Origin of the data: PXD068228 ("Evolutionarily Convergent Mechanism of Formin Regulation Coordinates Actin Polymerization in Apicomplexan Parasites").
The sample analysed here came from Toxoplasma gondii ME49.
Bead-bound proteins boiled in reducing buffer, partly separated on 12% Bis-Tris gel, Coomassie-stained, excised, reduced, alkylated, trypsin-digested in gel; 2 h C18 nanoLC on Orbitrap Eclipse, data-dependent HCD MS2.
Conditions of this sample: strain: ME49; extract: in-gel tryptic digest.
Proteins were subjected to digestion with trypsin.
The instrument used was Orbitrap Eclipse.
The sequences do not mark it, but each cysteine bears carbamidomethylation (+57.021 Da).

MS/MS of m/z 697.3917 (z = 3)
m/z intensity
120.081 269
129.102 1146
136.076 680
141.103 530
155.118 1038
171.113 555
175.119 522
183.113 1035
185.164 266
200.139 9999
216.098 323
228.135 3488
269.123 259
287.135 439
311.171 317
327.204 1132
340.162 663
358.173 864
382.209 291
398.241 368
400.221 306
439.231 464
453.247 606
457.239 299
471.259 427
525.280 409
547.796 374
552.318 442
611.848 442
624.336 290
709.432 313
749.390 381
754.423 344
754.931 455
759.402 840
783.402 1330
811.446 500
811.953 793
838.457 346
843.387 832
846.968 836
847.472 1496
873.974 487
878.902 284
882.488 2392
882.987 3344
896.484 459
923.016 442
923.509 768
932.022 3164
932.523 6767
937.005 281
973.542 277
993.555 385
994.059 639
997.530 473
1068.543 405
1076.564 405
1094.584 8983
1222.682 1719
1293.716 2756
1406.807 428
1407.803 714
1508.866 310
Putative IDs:
1) NIVAANTIAKPTISSFSSLR: very strong
Chemical formula: C92H156N26O29
Matched intensity: 80%
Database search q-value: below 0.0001
Species: Toxoplasma gondii
Neutral mass: 2089.153 Da
Peak labels:
120.081 → immonium F
171.113 → int(VA)
175.119 → y1
200.139 → a2
216.098 → int(NT)
228.135 → b2
269.123 → int(ANT-H2O)
287.135 → int(ANT)
327.204 → b3
358.173 → int(AANT)
398.241 → b4
400.221 → int(ANTI)
547.796 → y10^2
611.848 → y11^2
754.423 → y14^2
754.931 → y14^2+i
783.402 → y7
811.446 → y15^2
811.953 → y15^2+i
838.457 → y16-NH3^2
846.968 → y16^2
847.472 → y16^2+i
873.974 → y17-NH3^2
882.488 → y17^2
882.987 → y17^2+i
896.484 → y8
923.016 → y18-H2O^2
923.509 → y18-NH3^2
932.022 → y18^2
932.523 → y18^2+i
997.530 → y9
1094.584 → y10
1222.682 → y11
1293.716 → y12
1406.807 → y13
1407.803 → y13+i